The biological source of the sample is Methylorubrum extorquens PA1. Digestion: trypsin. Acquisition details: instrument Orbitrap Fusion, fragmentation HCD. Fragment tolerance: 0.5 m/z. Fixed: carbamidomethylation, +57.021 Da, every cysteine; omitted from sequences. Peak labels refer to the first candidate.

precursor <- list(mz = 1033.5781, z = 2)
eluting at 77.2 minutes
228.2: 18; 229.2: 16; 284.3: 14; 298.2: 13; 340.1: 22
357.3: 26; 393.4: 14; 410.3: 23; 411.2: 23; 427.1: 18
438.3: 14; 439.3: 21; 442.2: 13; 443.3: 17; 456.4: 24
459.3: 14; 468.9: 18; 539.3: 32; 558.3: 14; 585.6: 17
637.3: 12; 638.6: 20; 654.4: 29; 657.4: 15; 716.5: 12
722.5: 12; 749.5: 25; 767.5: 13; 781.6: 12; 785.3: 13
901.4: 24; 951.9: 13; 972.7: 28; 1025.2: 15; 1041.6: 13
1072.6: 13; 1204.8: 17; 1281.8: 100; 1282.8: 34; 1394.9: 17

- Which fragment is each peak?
  1281.8 = y13, 1282.8 = y13 iso1, 654.4 = b6-H2O, 972.7 = y10, 357.3 = b3, 456.4 = b4, 340.1 = b3-NH3, 439.3 = b4-NH3, 228.2 = b2, 1204.8 = b12-H2O, 1394.9 = y14, 459.3 = y4, 438.3 = b4-H2O, 558.3 = y5, 767.5 = b7-H2O, 785.3 = b7, 716.5 = y7

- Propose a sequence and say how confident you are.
  #1 QVEVESLPIVAGQSAVQIAK	confident

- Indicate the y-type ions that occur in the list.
  y4, y5, y7, y10, y13 and y14.

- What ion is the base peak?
  m/z 1281.8 corresponds to y13, i.e. the last 13 residues (PIVAGQSAVQIAK), charge 1+.